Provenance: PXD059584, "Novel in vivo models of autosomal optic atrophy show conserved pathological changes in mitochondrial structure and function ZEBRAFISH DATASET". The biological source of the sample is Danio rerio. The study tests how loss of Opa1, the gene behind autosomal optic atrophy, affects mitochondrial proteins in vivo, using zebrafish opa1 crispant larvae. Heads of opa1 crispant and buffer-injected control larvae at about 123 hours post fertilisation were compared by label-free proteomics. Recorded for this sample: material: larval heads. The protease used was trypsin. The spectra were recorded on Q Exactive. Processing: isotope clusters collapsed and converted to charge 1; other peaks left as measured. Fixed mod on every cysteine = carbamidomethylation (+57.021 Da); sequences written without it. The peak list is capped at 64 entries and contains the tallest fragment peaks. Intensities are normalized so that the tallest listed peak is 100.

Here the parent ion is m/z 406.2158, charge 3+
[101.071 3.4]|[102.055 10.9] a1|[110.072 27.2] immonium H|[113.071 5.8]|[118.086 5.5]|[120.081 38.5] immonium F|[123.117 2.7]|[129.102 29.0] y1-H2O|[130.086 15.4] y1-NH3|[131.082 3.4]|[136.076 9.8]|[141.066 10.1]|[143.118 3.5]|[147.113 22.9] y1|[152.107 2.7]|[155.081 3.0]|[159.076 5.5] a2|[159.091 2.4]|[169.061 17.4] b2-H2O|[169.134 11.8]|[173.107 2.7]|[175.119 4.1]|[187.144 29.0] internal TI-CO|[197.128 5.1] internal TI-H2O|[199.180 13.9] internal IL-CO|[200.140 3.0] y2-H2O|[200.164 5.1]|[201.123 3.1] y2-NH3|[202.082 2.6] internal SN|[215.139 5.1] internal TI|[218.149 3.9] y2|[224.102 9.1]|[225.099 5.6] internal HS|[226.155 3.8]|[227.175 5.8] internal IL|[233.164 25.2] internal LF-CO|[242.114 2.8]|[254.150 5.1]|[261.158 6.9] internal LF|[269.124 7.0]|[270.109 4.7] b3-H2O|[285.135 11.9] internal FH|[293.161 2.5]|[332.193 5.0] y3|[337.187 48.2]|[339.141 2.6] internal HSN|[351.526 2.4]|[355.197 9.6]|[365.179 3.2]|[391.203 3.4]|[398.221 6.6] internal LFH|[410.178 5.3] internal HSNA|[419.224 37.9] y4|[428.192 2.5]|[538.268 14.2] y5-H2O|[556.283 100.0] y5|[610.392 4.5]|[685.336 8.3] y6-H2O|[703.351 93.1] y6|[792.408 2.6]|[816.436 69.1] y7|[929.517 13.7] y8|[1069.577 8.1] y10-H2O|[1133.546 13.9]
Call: EGTILFHSNAK
Assignment confidence: 99%
Chemical formula: C54H85N15O17
Bonds covered: 8 of 10
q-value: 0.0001
Protein match: Lupus La protein isoform X1 (ssb, A0AC58JQB7)
Position in protein: 351-361
Species: Danio rerio
Neutral mass: 1215.626 Da
Order not shown by the fragments: E1-T3